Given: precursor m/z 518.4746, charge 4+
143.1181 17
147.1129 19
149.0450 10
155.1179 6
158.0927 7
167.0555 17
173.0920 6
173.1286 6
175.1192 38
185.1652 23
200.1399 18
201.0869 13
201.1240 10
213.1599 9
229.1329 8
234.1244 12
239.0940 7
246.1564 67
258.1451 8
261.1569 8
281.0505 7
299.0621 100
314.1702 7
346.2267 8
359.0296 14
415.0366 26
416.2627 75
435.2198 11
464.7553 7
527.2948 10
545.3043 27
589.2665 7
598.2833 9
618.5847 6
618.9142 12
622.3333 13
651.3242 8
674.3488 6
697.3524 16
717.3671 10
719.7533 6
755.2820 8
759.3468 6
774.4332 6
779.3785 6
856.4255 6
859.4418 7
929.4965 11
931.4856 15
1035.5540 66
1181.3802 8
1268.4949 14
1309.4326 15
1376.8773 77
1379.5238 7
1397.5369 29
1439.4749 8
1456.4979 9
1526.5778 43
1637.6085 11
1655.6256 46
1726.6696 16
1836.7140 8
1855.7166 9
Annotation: 416.26 y_4+ | 246.16 y_2+ | 1655.63 b_13+ | 1526.58 b_12+ | 175.12 y_1+ | 1397.54 b_11+ | 545.30 y_5+ | 200.14 b_2+ | 1726.67 b_14+ | 1268.49 b_10+ | 1637.61 b_13-H2O+ | 527.29 y_5-H2O+ | 229.13 y_2-NH3+ | 755.28 b_12-NH3++ | 239.09 b_4-H2O++ | 158.09 y_1-NH3+ | 1379.52 b_11-H2O+ | 674.35 y_6+
Top candidate: AKQEEKEEEEEEEAVAR with a calcium ion in place of two protons (+37.947 Da); the site is not settled (90%)
From protein: Chromogranin-A (Chga, P26339); Location: 233-249; Precursor neutral mass: 2069.869 Da

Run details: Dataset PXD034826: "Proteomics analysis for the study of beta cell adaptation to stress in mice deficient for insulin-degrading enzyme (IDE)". The sample material stems from Mus musculus. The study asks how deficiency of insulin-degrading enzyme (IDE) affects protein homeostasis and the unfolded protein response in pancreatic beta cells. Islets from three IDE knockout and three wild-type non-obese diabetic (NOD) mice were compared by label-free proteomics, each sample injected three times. Conditions of this sample: strain: NOD; material: pancreatic islets. Proteins were subjected to digestion with trypsin. MS/MS acquired on timsTOF. Peaks come from MaxQuant's processed lists, in which most multiply charged fragments are given as 1+.